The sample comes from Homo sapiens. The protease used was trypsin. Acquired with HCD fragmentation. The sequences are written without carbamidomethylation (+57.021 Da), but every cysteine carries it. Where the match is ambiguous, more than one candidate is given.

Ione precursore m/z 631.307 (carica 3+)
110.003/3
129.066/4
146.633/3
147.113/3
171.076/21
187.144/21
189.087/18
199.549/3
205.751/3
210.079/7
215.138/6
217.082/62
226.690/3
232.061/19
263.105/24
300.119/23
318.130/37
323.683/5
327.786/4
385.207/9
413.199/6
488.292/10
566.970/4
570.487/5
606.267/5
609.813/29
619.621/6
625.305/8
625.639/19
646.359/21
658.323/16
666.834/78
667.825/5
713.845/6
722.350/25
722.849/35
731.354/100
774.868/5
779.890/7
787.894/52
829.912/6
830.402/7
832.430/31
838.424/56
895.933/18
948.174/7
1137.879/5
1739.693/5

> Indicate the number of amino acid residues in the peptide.
Peptide length = 18 residues.

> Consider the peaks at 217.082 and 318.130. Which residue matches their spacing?
The observed gap, 101.048, agrees with the residue mass of threonine (T), 101.048.

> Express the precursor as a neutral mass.
Subtract 1.00728 from the m/z and multiply the result by 3: 1890.899 Da.

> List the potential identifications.
TDTLENGSNKGESAANRK [0.99]

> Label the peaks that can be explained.
147.113 y1 | 187.144 internal-TL-CO | 189.087 a2 | 215.138 internal-TL | 217.082 b2 | 300.119 b3-H2O | 318.130 b3 | 323.683 y6²⁺ | 413.199 b4-H2O | 488.292 y4 | 609.813 y12²⁺ | 625.305 parent-H2O³⁺ | 625.639 parent-NH3³⁺ | 646.359 y6 | 658.323 y13-NH3²⁺ | 666.834 y13²⁺ | 722.350 y14-H2O²⁺ | 722.849 y14-NH3²⁺ | 731.354 y14²⁺ | 787.894 y15²⁺ | 829.912 y16-NH3²⁺ | 832.430 y8 | 838.424 y16²⁺ | 895.933 y17²⁺

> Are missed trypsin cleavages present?
Yes: after K10 and R17 (2 in all).